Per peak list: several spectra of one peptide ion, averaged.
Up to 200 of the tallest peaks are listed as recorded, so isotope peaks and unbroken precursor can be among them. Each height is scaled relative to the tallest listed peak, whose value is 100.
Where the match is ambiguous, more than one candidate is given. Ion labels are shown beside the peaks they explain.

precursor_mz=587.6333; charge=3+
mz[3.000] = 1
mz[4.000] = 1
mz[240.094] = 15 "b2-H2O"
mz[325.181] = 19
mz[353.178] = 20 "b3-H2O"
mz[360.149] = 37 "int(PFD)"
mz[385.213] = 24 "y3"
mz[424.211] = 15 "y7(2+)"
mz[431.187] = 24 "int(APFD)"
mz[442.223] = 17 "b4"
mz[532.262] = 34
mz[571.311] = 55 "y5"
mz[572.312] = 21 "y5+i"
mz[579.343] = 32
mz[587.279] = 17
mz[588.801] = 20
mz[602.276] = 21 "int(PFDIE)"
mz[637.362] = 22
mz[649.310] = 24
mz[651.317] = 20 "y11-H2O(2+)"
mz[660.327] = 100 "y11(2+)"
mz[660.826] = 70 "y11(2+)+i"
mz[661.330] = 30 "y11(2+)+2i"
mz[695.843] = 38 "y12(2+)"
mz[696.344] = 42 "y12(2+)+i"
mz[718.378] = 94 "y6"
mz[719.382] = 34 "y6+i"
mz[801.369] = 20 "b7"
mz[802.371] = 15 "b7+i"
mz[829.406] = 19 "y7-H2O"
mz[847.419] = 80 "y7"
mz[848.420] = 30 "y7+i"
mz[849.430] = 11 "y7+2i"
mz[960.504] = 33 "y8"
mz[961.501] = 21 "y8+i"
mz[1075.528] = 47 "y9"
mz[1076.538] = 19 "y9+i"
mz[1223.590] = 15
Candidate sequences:
1. EQIAPFDIEFSVTHK (confidence 99%)
PTMs: none
Matched intensity: 84%
Backbone bonds with an ion: 8 of 14
Order not shown by the fragments: E1-I3, P5-F6, S11-V12, T13-K15

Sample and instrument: This sample is of Zea mays origin. Spectra were acquired by CID fragmentation.